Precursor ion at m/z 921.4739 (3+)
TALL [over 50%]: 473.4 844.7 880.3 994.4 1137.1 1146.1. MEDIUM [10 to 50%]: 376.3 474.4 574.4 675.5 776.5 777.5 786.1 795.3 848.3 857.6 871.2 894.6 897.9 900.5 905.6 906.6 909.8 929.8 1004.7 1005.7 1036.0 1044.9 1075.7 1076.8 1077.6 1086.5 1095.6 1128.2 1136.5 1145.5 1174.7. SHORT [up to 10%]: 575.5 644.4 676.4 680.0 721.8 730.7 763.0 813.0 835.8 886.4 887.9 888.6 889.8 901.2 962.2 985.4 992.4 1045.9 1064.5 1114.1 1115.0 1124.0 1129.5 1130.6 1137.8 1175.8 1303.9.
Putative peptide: [+229.1629]-NASM[+15.9949]NTQHGTATEVAVETTTPK[+229.1629]
Confidence: 99%
PTMs: a TMT 6/10/11-plex tag on the N-terminus, oxidation on M4 and a TMT 6/10/11-plex tag on K22 | Mass error: +1.5 ppm | Backbone bonds with an ion: 14 of 21 | Protein match: Tyrosine-protein kinase BAZ1B (BAZ1B, Q9UIG0) | Location: 964-985 | Organism: Homo sapiens | Neutral mass: 2761.400 Da | Order not shown by the fragments: N1-Q7, G9-T10
Peak identities:
376.3,y(1)
473.4,y(2)
574.4,y(3)
575.5,y(3) isotope
644.4,b(10)++
675.5,y(4)
676.4,y(4) isotope
680.0,b(11)++
730.7,b(12)++
776.5,y(5)
777.5,y(5) isotope
786.1,b(13)-H2O++
795.3,b(13)++
844.7,b(14)++
880.3,b(15)++
886.4,y(15)++
905.6,y(6)
906.6,y(6) isotope
929.8,b(16)++
994.4,b(17)++
1004.7,y(7)
1005.7,y(7) isotope
1044.9,b(18)++
1075.7,y(8)
1076.8,y(8) isotope
1129.5,b(8)
1130.6,b(8) isotope
1145.5,b(20)++
1174.7,y(9)
1175.8,y(9) isotope
1303.9,y(10)

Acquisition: The sample under study is from Homo sapiens. Recorded for this sample: run type: fraction series; strain: Jurkat; material: cells; health: T-cell acute lymphoblastic leukemia cell line; time: 4 hours; tmt channels: vehicle (DMSO) x3, ALV1 1 µM, ALV2 1 µM; fraction: 17. enzyme=trypsin. Instrument: Orbitrap Fusion Lumos; fragmentation: CID. Low-resolution MS/MS; allow 0.5 m/z on fragment masses.